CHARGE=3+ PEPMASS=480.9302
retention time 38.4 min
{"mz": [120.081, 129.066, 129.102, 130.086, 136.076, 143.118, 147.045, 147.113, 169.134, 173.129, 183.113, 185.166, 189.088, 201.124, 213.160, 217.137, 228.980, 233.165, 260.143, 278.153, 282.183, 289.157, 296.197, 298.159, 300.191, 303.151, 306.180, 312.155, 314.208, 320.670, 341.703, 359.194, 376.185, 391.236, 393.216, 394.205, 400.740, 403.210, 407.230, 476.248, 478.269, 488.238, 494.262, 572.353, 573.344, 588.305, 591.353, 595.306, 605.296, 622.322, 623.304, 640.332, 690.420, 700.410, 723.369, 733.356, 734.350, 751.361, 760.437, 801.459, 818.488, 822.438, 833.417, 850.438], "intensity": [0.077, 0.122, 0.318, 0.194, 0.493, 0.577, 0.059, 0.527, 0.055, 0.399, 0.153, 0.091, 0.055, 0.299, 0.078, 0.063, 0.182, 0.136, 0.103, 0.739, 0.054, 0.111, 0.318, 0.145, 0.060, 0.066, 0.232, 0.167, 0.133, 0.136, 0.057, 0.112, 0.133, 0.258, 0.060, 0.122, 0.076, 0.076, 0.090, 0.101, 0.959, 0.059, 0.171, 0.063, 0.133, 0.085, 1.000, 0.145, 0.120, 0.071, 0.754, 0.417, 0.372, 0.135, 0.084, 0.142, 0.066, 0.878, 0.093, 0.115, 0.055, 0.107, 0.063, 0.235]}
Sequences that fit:
  YK(me)TSEQVLSLMK | 85%
Molecular formula: C64H109N15O20S | Theoretical neutral mass: 1439.7694 Da | Matched intensity: 78% | Neutral mass: 1439.769 Da
Ion assignments: 129.102 [y1-18], 130.086 [y1-17], 136.076 [Y immonium], 147.113 [y1], 173.129 [int LS-28], 183.113 [int LS-18], 185.166 [int VL-28], 189.088 [int TS], 201.124 [int LS], 213.160 [int VL], 260.143 [y2-18], 278.153 [y2], 282.183 [int VLS-18], 289.157 [b2-17], 296.197 [int LSL-18], 300.191 [int VLS], 303.151 [b5-18^2], 306.180 [b2], 312.155 [b5^2], 314.208 [int LSL], 376.185 [b6^2], 391.236 [y3], 400.740 [y7-18^2], 407.230 [b3], 476.248 [b4-18], 478.269 [y4], 494.262 [b4], 573.344 [y5-18], 591.353 [y5], 595.306 [a5], 605.296 [b5-18], 623.304 [b5], 690.420 [y6], 723.369 [a6], 733.356 [b6-18], 751.361 [b6], 801.459 [y7-17], 818.488 [y7], 822.438 [a7], 850.438 [b7]

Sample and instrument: The sample: organism: Metallosphaera javensis; material: whole cells; treatment: none (host monoculture). The proteins had been digested by trypsin. The measurements used Orbitrap Exploris 480 as the mass spectrometer and HCD for fragmentation.